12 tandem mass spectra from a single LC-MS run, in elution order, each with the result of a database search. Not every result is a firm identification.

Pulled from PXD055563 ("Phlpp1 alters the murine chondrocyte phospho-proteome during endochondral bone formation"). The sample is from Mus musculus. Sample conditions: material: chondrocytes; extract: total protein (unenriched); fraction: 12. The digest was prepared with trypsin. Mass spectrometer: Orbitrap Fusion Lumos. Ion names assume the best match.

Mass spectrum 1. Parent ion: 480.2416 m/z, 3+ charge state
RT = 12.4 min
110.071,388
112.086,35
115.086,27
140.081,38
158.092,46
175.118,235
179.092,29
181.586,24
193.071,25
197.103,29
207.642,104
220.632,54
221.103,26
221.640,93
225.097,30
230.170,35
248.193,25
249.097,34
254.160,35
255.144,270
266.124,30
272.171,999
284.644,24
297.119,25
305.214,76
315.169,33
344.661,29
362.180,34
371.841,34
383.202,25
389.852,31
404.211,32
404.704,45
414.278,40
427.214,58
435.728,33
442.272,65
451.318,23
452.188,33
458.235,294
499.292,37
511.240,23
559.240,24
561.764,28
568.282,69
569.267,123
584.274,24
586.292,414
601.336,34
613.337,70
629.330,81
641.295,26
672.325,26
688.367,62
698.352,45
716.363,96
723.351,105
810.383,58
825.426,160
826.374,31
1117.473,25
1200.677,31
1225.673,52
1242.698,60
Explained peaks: no assignments
Hits: unknown
Neutral mass: 1437.703 Da

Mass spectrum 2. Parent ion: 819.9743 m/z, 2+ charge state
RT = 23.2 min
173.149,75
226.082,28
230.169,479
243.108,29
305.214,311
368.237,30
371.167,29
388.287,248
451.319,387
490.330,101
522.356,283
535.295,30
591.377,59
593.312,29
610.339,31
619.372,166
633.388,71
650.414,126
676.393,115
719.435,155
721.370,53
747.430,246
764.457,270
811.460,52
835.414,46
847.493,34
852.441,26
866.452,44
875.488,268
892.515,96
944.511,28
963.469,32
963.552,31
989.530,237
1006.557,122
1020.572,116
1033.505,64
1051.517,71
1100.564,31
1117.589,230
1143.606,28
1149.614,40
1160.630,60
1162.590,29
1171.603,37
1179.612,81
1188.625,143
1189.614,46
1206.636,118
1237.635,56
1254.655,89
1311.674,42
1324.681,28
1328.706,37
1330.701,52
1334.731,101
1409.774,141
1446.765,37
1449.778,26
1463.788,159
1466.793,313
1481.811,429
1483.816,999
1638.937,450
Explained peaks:
| m/z | ion |
|---|---|
| 451.319 | y1 +K(tmtpro) |
| 522.356 | y2 +A |
| 650.414 | y3 +Q |
| 764.457 | y4 +N |
| 892.515 | y5 +Q |
| 963.552 | y6 +A |
| 1020.572 | y7 +G |
| 1149.614 | y8 +E |
| 1206.636 | y9 +G |
| 490.330 | b2 +K(tmtpro)G |
| 619.372 | b3 +E |
| 676.393 | b4 +G |
| 747.430 | b5 +A |
| 875.488 | b6 +Q |
| 989.530 | b7 +N |
| 1117.589 | b8 +Q |
| 1188.625 | b9 +A |
| 633.388 | y3-NH3 |
| 1189.614 | y9-NH3 |
| 1100.564 | b8-NH3 |
| 1171.603 | b9-NH3 |
| 591.377 | a3 |
| 719.435 | a5 |
| 847.493 | a6 |
| 1160.630 | a9 |
| 811.460 | parent-NH3 2+ |
| 1638.937 | parent |
| 371.167 | int(QNQ) |
| 305.214 | intact tag |
Hits: {"K(tmtpro)GEGAQNQAK(tmtpro)": "70%", "(tmtpro)-KGEGAQNQAK(tmtpro)": "30%"}
Neutral mass: 1637.934 Da

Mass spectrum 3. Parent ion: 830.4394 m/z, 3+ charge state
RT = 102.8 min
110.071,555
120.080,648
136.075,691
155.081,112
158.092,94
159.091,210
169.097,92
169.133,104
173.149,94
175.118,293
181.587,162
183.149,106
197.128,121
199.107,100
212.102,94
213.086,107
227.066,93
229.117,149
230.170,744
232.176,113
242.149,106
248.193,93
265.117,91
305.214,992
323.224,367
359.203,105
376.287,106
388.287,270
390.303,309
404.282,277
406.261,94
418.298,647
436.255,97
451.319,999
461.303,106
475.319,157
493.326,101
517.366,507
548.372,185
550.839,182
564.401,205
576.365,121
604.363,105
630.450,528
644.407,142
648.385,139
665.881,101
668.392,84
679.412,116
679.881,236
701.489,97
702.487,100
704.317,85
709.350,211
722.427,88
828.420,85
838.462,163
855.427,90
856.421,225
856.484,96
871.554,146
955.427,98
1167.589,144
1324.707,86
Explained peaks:
| m/z | ion |
|---|---|
| 1324.707 | y9 |
| 418.298 | b1 +(tmtpro)-L |
| 475.319 | b2 +G |
| 679.412 | b4 +FG |
| 390.303 | a1 |
| 120.080 | F immonium |
| 305.214 | intact tag |
Hits: {"(tmtpro)-LGFGLEDEPLEAPTK(tmtpro)EN with a sodium ion in place of a proton (+21.982 Da); the site is not settled": "20%", "(tmtpro)-GLESIRVTGPGGSPC(cam)LGSERR": "20%"}
Neutral mass: 2488.296 Da

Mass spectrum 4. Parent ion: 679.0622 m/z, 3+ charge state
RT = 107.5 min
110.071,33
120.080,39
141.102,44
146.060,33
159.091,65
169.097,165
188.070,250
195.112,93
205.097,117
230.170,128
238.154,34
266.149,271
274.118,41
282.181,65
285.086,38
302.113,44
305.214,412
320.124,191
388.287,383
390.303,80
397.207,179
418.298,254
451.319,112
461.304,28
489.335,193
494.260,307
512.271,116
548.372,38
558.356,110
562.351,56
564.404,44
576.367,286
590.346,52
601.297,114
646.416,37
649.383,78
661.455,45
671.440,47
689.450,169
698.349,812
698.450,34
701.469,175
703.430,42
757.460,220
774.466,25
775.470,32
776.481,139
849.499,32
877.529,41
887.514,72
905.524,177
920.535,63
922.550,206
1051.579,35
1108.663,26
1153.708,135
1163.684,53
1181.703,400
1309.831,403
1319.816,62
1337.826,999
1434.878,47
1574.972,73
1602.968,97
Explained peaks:
| m/z | ion |
|---|---|
| 205.097 | y1 +W |
| 320.124 | y2 +D |
| 601.297 | y5 +PAI |
| 698.349 | y6 +P |
| 418.298 | b1 +(tmtpro)-L |
| 489.335 | b2 +A |
| 576.367 | b3 +S |
| 689.450 | b4 +L |
| 776.481 | b5 +S |
| 905.524 | b6 +E |
| 1337.826 | b7 +K(tmtpro) |
| 1434.878 | b8 +P |
| 1602.968 | b10 +PA |
| 302.113 | y2-H2O |
| 558.356 | b3-H2O |
| 671.440 | b4-H2O |
| 887.514 | b6-H2O |
| 1319.816 | b7-H2O |
| 757.460 | b9-H2O 2+ |
| 390.303 | a1 |
| 548.372 | a3 |
| 661.455 | a4 |
| 877.529 | a6 |
| 1309.831 | a7 |
| 1574.972 | a10 |
| 141.102 | int(PA-CO) |
| 169.097 | int(PA) |
| 195.112 | int(PP) |
| 266.149 | int(PPA) |
| 282.181 | int(PAI) |
| 397.207 | int(PAID) |
| 494.260 | int(PPAID) |
| 562.351 | int(EK(tmtpro)) |
| 649.383 | int(SEK(tmtpro)) |
| 698.450 | int(K(tmtpro)PPA) |
| 159.091 | W immonium |
| 305.214 | intact tag |
Hits: {"(tmtpro)-LASLSEK(tmtpro)PPAIDW": "99%"}
Molecular formula: C82[13C]14H153N17[15N]4O26
Calculated monoisotopic mass: 2034.1647 Da
Cleavages seen: 11 of 12
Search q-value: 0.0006
Neutral mass: 2034.165 Da

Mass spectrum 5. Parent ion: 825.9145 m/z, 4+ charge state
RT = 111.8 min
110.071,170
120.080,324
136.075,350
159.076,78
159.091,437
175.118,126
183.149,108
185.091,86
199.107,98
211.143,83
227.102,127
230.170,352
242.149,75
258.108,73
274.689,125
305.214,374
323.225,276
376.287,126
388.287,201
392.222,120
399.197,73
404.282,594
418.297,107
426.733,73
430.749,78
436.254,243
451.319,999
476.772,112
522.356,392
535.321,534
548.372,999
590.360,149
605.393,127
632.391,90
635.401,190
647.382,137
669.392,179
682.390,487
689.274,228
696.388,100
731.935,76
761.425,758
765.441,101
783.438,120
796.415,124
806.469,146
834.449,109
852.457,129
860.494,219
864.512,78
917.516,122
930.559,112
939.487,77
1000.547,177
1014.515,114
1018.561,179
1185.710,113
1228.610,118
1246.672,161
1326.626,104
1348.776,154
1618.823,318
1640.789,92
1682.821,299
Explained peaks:
| m/z | ion |
|---|---|
| 451.319 | y1 +K(tmtpro) |
| 522.356 | y2 +A |
| 669.392 | y3 +M(ox) |
| 1228.610 | y8 |
| 1682.821 | y12 |
| 404.282 | b1 +(tmtpro)-V |
| 590.360 | b2 +W |
| 647.382 | b3 +G |
| 761.425 | b4 +N |
| 860.494 | b5 +V |
| 917.516 | b6 +G |
| 1018.561 | b7 +T |
| 1246.672 | b9 +VE |
| 1618.823 | b12 +WAD |
| 605.393 | y3-CH4SO |
| 1326.626 | y9-NH3 |
| 1000.547 | b7-H2O |
| 376.287 | a1 |
| 159.076 | int(GT) |
| 183.149 | int(PI-CO) |
| 211.143 | int(PI) |
| 159.091 | W immonium |
| 305.214 | intact tag |
Hits: {"(tmtpro)-VWGNVGTVEWADPIEDPDPEVM(ox)AK(tmtpro) + a sodium ion in place of a proton (+21.982 Da) (site open)": "90%"}
Neutral mass: 3299.629 Da

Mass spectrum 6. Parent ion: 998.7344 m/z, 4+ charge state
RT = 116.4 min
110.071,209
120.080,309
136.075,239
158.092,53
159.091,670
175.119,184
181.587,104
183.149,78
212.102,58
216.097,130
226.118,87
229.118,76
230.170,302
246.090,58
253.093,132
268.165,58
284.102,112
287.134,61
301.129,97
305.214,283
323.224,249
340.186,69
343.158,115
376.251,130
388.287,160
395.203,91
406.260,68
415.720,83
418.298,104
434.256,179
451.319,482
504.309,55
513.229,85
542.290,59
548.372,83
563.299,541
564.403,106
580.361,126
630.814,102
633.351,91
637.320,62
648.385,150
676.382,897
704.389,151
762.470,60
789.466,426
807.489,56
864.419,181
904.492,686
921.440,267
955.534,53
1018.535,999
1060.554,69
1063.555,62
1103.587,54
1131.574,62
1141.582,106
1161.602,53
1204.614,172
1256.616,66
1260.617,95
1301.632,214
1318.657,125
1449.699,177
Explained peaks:
| m/z | ion |
|---|---|
| 513.229 | y4 |
| 1060.554 | y6 +K(tmtpro)N(deam) |
| 1161.602 | y7 +T |
| 434.256 | b1 +(tmtpro)-E |
| 563.299 | b2 +E |
| 676.382 | b3 +I |
| 789.466 | b4 +L |
| 904.492 | b5 +D |
| 1018.535 | b6 +N |
| 1204.614 | b7 +W |
| 1318.657 | b8 +N |
| 1449.699 | b9 +M |
| 1301.632 | b8-NH3 |
| 406.260 | a1 |
| 648.385 | a3 |
| 216.097 | int(SQ) |
| 229.118 | int(LD) |
| 246.090 | int(NM) |
| 253.093 | int(N(deam)H) |
| 287.134 | int(SQA) |
| 301.129 | int(NW) |
| 343.158 | int(LDN) |
| 762.470 | int(DLTK(tmtpro)) |
| 110.071 | H immonium |
| 120.080 | F immonium |
| 136.075 | Y immonium |
| 159.091 | W immonium |
| 305.214 | intact tag |
Hits: {"(tmtpro)-EEILDNWNMFVGSQATNYGEDLTK(tmtpro)N(deam)HDEL": "85%"}
Molecular formula: C162[13C]14H265N39[15N]4O60S
Calculated monoisotopic mass: 3990.9079 Da
Cleavages seen: 12 of 28
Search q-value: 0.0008
Neutral mass: 3990.908 Da

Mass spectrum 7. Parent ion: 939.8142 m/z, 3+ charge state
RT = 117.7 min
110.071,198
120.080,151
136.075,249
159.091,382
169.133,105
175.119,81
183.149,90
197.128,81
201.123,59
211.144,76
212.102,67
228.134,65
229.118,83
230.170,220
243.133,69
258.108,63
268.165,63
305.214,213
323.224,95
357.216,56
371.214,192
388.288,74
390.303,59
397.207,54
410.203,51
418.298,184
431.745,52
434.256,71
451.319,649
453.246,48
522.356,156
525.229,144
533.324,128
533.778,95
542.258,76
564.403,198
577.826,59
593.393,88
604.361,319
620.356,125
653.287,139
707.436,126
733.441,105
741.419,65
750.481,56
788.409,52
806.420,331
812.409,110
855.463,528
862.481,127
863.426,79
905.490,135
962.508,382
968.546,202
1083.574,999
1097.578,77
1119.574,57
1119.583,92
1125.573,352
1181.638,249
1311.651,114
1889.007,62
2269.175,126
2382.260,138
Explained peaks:
| m/z | ion |
|---|---|
| 418.298 | b1 +(tmtpro)-L |
| 533.324 | b2 +D |
| 806.420 | b5 +GSE |
| 905.490 | b6 +V |
| 962.508 | b7 +G |
| 1125.573 | b8 +Y |
| 1311.651 | b9 +W |
| 788.409 | b5-H2O |
| 390.303 | a1 |
| 1097.578 | a8 |
| 410.203 | int(PPSQ) |
| 525.229 | int(PPSQD) |
| 653.287 | int(PPSQDQ) |
| 136.075 | Y immonium |
| 159.091 | W immonium |
| 305.214 | intact tag |
Hits: {"(tmtpro)-LDGSEVGYWVLPPSQDQPLVEAN": "90%"}
Molecular formula: C121[13C]7H194N28[15N]2O41
Calculated monoisotopic mass: 2816.4193 Da
Cleavages seen: 7 of 22
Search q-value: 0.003
Neutral mass: 2816.421 Da

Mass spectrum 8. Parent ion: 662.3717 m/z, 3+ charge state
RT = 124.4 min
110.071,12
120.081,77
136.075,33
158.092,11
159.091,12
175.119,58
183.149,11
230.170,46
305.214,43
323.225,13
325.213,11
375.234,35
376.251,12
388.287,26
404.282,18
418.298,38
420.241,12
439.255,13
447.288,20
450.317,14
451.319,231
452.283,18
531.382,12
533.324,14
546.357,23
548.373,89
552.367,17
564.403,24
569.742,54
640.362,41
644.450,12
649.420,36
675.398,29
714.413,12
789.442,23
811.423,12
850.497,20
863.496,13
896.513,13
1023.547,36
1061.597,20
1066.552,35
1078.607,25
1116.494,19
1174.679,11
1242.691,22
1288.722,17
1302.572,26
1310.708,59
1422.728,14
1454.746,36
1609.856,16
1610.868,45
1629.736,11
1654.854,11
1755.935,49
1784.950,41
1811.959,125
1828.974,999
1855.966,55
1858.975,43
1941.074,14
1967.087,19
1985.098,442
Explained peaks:
| m/z | ion |
|---|---|
| 175.119 | y1 +R |
| 375.234 | y3 +LS |
| 863.496 | y7 |
| 1061.597 | y9 +PT |
| 1174.679 | y10 +L |
| 1288.722 | y11 +N |
| 1609.856 | y14 +AVE(na) |
| 376.251 | b1 +(tmtpro)-A |
| 447.288 | b2 +A |
| 546.357 | b3 +V |
| 811.423 | b5 +E(na)N |
| 1610.868 | b12 |
| 158.092 | y1-NH3 |
| 1422.728 | y12-NH3 |
| 1985.098 | parent |
| 120.081 | F immonium |
| 305.214 | intact tag |
Hits: {"(tmtpro)-AAVENLPTFLVELSR with a sodium ion in place of a proton (+21.982 Da); the site is not settled": "40%"}
Neutral mass: 1984.093 Da

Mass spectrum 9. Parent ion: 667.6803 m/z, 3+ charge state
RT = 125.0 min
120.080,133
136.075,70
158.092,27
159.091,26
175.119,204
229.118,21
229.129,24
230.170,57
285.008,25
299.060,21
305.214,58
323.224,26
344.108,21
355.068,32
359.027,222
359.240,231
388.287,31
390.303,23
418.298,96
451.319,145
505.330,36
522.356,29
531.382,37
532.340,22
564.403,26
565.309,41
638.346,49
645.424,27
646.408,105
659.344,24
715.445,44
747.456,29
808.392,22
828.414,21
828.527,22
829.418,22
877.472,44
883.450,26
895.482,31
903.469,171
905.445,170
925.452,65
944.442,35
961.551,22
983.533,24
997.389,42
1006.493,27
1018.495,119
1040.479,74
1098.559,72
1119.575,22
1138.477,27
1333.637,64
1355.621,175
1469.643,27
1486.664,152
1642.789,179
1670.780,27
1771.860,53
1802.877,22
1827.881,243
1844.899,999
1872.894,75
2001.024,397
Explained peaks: no assignments
Hits: none found
Neutral mass: 2000.019 Da

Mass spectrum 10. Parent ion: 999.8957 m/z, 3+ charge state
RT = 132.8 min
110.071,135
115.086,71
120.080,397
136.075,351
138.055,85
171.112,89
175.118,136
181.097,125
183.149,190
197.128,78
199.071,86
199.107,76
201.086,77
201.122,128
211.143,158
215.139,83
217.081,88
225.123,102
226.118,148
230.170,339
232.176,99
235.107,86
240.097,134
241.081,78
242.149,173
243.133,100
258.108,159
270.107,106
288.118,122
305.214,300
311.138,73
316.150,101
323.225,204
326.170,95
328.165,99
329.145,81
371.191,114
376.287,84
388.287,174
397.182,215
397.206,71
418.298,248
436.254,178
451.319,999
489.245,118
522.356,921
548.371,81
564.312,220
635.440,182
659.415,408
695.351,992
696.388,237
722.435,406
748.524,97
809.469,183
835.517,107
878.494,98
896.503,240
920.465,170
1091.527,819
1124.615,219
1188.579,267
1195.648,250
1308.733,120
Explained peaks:
| m/z | ion |
|---|---|
| 451.319 | y1 +K(tmtpro) |
| 522.356 | y2 +A |
| 635.440 | y3 +L |
| 748.524 | y4 +L |
| 436.254 | b1 +(tmtpro)-M |
| 564.312 | b2 +Q |
| 695.351 | b3 +M |
| 920.465 | b5 +PQ |
| 1091.527 | b7 +GN |
| 1188.579 | b8 +P |
| 371.191 | int(LQE) |
| 397.182 | int(PQGN) |
| 136.075 | Y immonium |
| 305.214 | intact tag |
Hits: {"(tmtpro)-MQMPQGNPLLLSYTLQELLAK(tmtpro) via the M+1 peak": "75%", "(tmtpro)-MQMPQGNPLLLSYTLQ(deam)ELLAK(tmtpro)": "20%"}
Neutral mass: 2996.665 Da (M+1 peak)

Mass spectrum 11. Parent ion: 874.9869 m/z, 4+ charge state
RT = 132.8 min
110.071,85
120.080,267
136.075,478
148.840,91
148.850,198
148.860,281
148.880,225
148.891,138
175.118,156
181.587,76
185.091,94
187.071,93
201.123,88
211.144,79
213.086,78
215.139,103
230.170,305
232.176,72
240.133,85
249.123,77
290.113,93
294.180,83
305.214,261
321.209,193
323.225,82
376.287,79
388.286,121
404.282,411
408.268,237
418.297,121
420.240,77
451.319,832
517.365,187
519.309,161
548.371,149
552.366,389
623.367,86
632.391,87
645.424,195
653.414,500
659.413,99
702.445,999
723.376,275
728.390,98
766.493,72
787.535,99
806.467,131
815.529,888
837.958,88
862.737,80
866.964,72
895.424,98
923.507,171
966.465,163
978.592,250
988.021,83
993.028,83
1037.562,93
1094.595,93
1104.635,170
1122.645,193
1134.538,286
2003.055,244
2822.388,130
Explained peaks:
| m/z | ion |
|---|---|
| 451.319 | y1 +K(tmtpro) |
| 552.366 | y2 +T |
| 653.414 | y3 +T |
| 766.493 | y4 +L |
| 866.964 | y14 2+ |
| 923.507 | y15 2+ +L |
| 988.021 | y16 2+ +E |
| 1037.562 | y17 2+ +V |
| 404.282 | b1 +(tmtpro)-V |
| 517.365 | b2 +I |
| 645.424 | b3 +Q |
| 702.445 | b4 +G |
| 815.529 | b5 +L |
| 978.592 | b6 +Y |
| 1122.645 | b8 +SG |
| 2003.055 | b16 |
| 1104.635 | b8-H2O |
| 376.287 | a1 |
| 787.535 | a5 |
| 201.123 | int(VT) |
| 215.139 | int(TL) |
| 136.075 | Y immonium |
| 305.214 | intact tag |
Hits: {"(tmtpro)-VIQGLYSGVTTVELDTLAAETAATLTTK(tmtpro) and a sodium ion in place of a proton (+21.982 Da), position not fixed by the fragments": "90%"}
Neutral mass: 3495.918 Da

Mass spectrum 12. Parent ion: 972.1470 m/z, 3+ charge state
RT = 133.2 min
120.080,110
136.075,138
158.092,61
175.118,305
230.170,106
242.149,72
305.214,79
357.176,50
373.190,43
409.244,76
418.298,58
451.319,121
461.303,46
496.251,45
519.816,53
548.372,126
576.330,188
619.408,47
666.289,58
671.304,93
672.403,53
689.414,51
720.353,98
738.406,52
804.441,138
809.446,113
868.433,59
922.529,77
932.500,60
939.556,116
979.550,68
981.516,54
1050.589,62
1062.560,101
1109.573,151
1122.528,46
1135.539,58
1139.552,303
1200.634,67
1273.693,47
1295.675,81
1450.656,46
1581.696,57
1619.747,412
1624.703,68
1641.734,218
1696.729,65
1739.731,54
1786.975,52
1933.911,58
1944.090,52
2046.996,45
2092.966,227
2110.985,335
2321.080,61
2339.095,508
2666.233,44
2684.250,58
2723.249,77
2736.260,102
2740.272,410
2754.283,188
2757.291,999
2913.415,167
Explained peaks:
| m/z | ion |
|---|---|
| 175.118 | y1 +R |
| 496.251 | y4 +YSA |
| 868.433 | y7 +MQL |
| 981.516 | y8 +L |
| 1109.573 | y9 +Q |
| 1619.747 | y13 |
| 2110.985 | y17 |
| 2339.095 | y19 +LD |
| 461.303 | b2 +(tmtpro)-GV |
| 576.330 | b3 +D |
| 689.414 | b4 +L |
| 804.441 | b5 +D |
| 932.500 | b6 +Q |
| 1295.675 | b9 +LLD(na) |
| 1933.911 | b14 |
| 2046.996 | b15 +L |
| 158.092 | y1-NH3 |
| 1739.731 | y14-NH3 |
| 2092.966 | y17-H2O |
| 2321.080 | y19-H2O |
| 242.149 | int(QL) |
| 357.176 | int(LDQ) |
| 373.190 | int(QLM) |
| 136.075 | Y immonium |
| 305.214 | intact tag |
Hits: {"(tmtpro)-GVDLDQLLDMSYEQLMQLYSAR plus a sodium ion in place of a proton (+21.982 Da), site not determined": "90%"}
Neutral mass: 2913.419 Da